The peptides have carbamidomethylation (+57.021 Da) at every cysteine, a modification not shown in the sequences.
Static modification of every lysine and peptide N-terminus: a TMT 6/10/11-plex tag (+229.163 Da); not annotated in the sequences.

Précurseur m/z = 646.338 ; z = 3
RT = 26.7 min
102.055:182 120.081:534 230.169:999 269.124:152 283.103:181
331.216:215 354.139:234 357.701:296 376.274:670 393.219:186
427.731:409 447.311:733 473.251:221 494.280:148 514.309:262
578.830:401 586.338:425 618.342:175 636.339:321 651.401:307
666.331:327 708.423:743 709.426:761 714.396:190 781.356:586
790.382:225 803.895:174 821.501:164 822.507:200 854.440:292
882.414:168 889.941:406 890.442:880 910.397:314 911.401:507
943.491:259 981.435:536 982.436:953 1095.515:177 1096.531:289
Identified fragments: nothing assigned
Peptide matches: unassigned
Measured neutral mass: 1935.992 Da

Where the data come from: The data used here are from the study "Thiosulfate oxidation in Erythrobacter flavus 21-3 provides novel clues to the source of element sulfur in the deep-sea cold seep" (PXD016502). The sample comes from Qipengyuania flava. Sample details: strain: 21-3; genome: CP032228; material: cells; genotype: wild type; medium: 2216E marine broth in artificial seawater. The proteins were cleaved with trypsin. Acquired on Q Exactive Plus with HCD.